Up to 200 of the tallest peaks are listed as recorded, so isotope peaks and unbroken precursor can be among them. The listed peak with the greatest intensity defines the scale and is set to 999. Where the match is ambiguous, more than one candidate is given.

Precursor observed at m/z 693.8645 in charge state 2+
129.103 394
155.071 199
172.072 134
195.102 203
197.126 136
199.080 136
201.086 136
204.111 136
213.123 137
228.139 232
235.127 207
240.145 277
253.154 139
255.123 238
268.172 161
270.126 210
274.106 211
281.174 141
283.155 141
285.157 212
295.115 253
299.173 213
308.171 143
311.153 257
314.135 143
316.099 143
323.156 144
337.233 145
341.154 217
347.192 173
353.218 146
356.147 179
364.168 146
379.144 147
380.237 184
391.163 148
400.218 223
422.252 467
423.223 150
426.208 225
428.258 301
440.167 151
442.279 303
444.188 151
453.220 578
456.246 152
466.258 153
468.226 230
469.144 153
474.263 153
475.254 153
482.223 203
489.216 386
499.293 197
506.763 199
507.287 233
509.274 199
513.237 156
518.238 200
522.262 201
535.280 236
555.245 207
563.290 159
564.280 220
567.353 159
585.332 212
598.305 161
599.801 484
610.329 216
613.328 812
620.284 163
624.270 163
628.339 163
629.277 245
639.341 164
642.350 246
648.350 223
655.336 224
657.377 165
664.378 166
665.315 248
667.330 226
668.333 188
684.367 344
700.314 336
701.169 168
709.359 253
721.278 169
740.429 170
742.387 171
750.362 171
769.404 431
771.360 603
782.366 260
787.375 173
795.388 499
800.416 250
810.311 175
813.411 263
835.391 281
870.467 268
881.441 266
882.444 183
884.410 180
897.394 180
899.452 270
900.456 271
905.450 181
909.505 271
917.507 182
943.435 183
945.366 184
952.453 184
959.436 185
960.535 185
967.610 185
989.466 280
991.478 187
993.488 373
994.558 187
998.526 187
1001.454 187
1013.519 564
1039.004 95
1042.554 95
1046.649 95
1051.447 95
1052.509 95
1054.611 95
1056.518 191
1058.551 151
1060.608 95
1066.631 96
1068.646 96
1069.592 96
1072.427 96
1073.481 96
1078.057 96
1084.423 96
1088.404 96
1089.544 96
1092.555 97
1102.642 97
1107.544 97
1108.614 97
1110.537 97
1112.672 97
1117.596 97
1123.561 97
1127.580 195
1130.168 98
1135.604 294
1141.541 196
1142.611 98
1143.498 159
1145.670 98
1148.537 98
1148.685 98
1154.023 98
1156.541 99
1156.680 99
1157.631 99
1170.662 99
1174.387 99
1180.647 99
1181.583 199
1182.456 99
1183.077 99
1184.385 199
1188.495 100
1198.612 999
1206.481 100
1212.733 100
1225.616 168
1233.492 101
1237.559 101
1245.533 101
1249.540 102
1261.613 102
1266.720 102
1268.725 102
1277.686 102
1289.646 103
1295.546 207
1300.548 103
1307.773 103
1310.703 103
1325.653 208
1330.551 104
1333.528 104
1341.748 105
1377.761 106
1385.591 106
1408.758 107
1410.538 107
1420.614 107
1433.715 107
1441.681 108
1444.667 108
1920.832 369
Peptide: AEKVANAESLNAIG (0.99)
Elemental formula: C58H99N17O22; Error: -0.4 ppm; Matched intensity: 18%; Bond coverage: 11 of 13; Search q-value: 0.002; Source protein: Transferrin receptor protein 1 (TFRC, P02786); Residues the ladder does not order: A1-E2, I13-G14
Assignments:
ion	m/z
b2	201.086
VAN internal	285.157
LNA internal	299.173
b4	428.258
b5	499.293
b11 2+	564.280
a6	585.332
b12 2+	599.801
b6	613.328
b7-NH3	667.330
b7-NH3 iso1	668.333
b7	684.367
b8-H2O	795.388
b8	813.411
b9	900.456
b10	1013.519
y11	1058.551
b11-NH3	1110.537
b11	1127.580
b12-NH3	1181.583
b12	1198.612

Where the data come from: Source organism: Homo sapiens. Sample details: run type: fraction series; strain: IHW09043; material: HLA-homozygous B lymphoblastoid cells; medium: RPMI with 15% fetal bovine serum and sodium pyruvate; extract: HLA-DQ-bound peptides (SPVL3 antibody affinity eluate); fraction: RP-HPLC fraction 18. Undigested sample; no protease applied. MS instrument: TripleTOF 5600.